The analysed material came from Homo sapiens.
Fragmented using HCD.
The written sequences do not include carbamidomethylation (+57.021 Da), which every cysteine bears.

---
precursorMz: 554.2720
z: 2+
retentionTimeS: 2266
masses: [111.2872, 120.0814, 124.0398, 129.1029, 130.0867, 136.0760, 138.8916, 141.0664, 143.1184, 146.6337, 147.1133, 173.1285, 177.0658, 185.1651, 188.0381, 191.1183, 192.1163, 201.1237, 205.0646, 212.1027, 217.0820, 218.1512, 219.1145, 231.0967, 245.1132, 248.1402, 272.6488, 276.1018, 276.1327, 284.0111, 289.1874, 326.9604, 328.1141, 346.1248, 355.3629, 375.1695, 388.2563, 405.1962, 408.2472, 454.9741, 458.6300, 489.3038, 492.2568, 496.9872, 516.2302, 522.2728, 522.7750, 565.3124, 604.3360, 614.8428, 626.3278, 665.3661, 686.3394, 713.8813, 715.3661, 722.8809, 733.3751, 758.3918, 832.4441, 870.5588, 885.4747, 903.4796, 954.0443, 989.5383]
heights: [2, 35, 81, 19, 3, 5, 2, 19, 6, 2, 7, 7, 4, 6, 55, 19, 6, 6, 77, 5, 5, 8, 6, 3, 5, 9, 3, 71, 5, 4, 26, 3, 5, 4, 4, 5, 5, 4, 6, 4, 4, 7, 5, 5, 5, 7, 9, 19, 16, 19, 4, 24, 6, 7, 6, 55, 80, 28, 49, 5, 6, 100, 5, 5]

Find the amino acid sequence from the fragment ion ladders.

The 2+ precursor at m/z 554.2720 corresponds to a neutral mass of 1106.529 Da.

y ladder (C-terminus first), start = water + proton (19.018):
y1 147.1133: +128.0955 = K
y2 218.1512: +71.0379 = A
y3 289.1874: +71.0362 = A
y4 388.2563: +99.0689 = V
y5 489.3038: +101.0475 = T
y6 604.3360: +115.0322 = D
y7 733.3751: +129.0391 = E
y8 832.4441: +99.0690 = V
y9 903.4796: +71.0355 = A
From the end of the y ladder to the whole peptide (MH+): 204.06 = a gap (could be G + M(+15.99), in either order)

From the N-terminus, the b series, with one proton (1.007) as its origin:
b2 205.0646: +204.0573 = a gap (could be G + M(+15.99), in either order)
b3 276.1018: +71.0372 = A
b4 375.1695: +99.0677 = V

The steps fix {204.0573}AVEDTVAAK, where a mass stands for residues that they leave open.

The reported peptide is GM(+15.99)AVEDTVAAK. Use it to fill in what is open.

- GM(+15.99): calculated 204.057, observed 204.0573
Its calculated mass is 1106.528 Da, and the precursor gives 1106.529.

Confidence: 0.99
Fragment annotation: y1-H2O 129.1029 | y1-NH3 130.0867 | b2-CH4SO 141.0664 | y1 147.1133 | y2-NH3 201.1237 | b2 205.0646 | b3-CH4SO 212.1027 | int. DT 217.0820 | y2 218.1512 | b3 276.1018 | y3 289.1874 | int. EDT-H2O 328.1141 | int. EDT 346.1248 | b4 375.1695 | y4 388.2563 | y5 489.3038 | parent-CH4SO++ 522.2728 | parent-CH4SO++ M+1 522.7750 | y6 604.3360 | y7-H2O 715.3661 | y7 733.3751 | y8 832.4441 | y9-H2O 885.4747 | y9 903.4796